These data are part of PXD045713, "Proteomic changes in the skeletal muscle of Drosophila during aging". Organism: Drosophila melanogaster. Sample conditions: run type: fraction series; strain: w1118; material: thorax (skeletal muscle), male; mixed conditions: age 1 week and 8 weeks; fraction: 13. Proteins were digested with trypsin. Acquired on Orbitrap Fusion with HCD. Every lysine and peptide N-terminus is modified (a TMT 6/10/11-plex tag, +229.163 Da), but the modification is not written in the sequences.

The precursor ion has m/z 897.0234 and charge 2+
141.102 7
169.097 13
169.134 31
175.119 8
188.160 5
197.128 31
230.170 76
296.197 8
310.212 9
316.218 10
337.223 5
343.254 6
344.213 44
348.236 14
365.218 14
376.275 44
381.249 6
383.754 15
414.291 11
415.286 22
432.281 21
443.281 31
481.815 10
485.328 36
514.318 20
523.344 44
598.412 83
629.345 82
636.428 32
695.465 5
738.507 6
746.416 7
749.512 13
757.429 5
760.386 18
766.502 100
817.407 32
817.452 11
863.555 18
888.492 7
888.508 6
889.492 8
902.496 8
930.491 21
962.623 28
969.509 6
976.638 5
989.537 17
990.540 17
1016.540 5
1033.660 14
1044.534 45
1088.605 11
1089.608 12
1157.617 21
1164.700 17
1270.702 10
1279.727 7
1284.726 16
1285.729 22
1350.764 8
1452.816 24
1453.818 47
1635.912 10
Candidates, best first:
  NVADMGLNILFK (confidence 99%)
Formula: C76[13C]8H139N17[15N]2O21S; Calculated monoisotopic mass: 1792.0323 Da; Mass error: -0.0 ppm; Intensity explained: 49%; Source protein: Exportin-1 (emb, Q9TVM2); Location: 881-892; Species: Drosophila melanogaster; Observed mass: 1792.032 Da; Order taken from the database: none
Fragment matches: b4 at 629.345 | tag ion at 230.170 | b8 at 1044.534 | y1 at 376.275 | b1 at 344.213 | y2 at 523.344 | y3 at 636.428 | b6 at 817.407 | b2 at 443.281 | a2 at 415.286 | b7 at 930.491 | b9 at 1157.617 | b3 at 514.318 | y5 at 863.555 | b5 at 760.386 | y8 at 1164.700 | y7 at 1033.660 | y4 at 749.512 | b10 at 1270.702 | a1 at 316.218 | y10 at 1350.764 | a7 at 902.496 | y9 at 1279.727 | precursor-NH3^2 at 888.508 | y6 at 976.638 | a8 at 1016.540